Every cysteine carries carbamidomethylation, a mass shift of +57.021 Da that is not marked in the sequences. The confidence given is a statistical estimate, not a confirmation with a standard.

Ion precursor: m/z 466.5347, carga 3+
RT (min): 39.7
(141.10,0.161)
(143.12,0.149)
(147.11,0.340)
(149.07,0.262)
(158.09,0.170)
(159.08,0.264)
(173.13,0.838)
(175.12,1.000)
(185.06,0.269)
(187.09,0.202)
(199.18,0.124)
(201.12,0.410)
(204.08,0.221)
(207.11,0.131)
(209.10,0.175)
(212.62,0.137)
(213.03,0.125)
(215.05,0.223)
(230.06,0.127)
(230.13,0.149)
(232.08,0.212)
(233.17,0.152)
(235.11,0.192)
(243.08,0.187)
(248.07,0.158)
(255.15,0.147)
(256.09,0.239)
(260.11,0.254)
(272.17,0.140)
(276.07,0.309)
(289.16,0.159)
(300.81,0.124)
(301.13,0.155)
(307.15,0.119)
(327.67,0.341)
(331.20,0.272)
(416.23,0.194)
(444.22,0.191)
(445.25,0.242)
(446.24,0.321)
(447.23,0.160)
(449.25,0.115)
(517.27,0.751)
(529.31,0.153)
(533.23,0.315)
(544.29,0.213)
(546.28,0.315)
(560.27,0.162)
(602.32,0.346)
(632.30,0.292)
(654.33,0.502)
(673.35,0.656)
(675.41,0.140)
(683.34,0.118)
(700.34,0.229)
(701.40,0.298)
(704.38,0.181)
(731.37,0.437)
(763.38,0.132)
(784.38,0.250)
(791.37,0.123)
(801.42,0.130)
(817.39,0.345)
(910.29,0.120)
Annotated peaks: 158.09 [y1-NH3], 175.12 [y1], 248.07 [a2], 255.15 [y2-NH3], 272.17 [y2], 276.07 [b2], 327.67 [y6^2], 517.27 [y5], 654.33 [y6], 817.39 [y7]
Peptide: DCAAYYHASSPR
Confidence: 0.99
Modified residues: only the fixed ones
Molecular formula: C59H84N18O20S
Calculated mass: 1396.5830 Da
Error: -0.5 ppm
Explained intensity: 24%
Backbone bonds with an ion: 6 of 11
From protein: Protein ABHD1 (Abhd1, Q5RK23)
Residues: 308-319
Neutral mass: 1396.582 Da
Stretches of unproven order: D1-C2, A3-Y5, A8-S10

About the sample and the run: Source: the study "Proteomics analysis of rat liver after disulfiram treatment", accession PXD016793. The sample is from Rattus norvegicus. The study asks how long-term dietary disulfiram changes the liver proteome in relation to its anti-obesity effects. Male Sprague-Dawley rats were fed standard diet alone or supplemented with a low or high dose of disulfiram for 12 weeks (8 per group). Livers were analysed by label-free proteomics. Conditions of this sample: strain: Sprague-Dawley; material: liver; treatment: disulfiram; dose: 100 mg/kg body weight; medium: standard diet; time: 12 weeks. Digestion enzyme: trypsin. The measurements used Q Exactive as the mass spectrometer and HCD for fragmentation.